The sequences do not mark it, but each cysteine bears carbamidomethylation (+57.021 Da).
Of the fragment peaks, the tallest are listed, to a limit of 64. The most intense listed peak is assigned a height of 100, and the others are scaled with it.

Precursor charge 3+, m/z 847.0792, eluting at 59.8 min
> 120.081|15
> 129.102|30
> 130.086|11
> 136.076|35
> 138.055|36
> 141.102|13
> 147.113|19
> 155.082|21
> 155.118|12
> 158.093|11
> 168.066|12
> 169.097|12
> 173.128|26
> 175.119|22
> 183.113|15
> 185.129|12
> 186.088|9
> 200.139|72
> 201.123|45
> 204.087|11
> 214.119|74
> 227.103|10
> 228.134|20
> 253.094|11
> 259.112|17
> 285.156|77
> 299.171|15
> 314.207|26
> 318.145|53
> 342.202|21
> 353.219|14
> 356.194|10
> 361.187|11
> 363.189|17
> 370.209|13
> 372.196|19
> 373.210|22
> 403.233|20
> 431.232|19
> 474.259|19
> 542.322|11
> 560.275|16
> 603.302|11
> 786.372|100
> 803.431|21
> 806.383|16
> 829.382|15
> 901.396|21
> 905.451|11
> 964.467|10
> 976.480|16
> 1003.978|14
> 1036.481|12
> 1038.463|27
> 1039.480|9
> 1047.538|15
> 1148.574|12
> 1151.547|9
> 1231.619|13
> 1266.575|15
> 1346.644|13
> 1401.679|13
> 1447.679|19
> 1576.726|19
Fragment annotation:
129.102,y1-H2O
130.086,y1-NH3
136.076,Imm-Y
147.113,y1
214.119,b2
285.156,b3
299.171,internal-NAI
318.145,internal-PGY
353.219,internal-AIAP
356.194,internal-AAVN
370.209,internal-NAIA
431.232,internal-PGYI
560.275,internal-PGYIE
806.383,y6
905.451,y7
976.480,y8
1148.574,y10
1346.644,y12-CH4SO
1447.679,y13-CH4SO
1576.726,y14-CH4SO
Rank 1: VNAIAPGYIETDM(+15.99)TAAVNEEMRK
Posterior probability: 0.90
PTMs: oxidation on M13
Elemental formula: C107H175N29O38S2
Precursor mass error: +2.5 ppm
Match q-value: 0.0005
Source protein: 3-oxoacyl-[acyl-carrier-protein] reductase (fabG, Q73Q46)
Protein positions: 180-202
Protein's organism: Treponema denticola

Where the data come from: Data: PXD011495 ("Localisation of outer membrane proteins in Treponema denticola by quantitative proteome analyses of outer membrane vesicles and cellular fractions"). The sample material stems from Treponema denticola ATCC 35405. Label-free proteomics of Treponema denticola outer membrane vesicles and cellular fractions to localise outer membrane proteins and lipoproteins. Whole cell samples are compared with other fractions across replicates. Conditions of this sample: strain: ATCC 35405. Proteins were subjected to digestion with trypsin. Spectrometer: Q Exactive.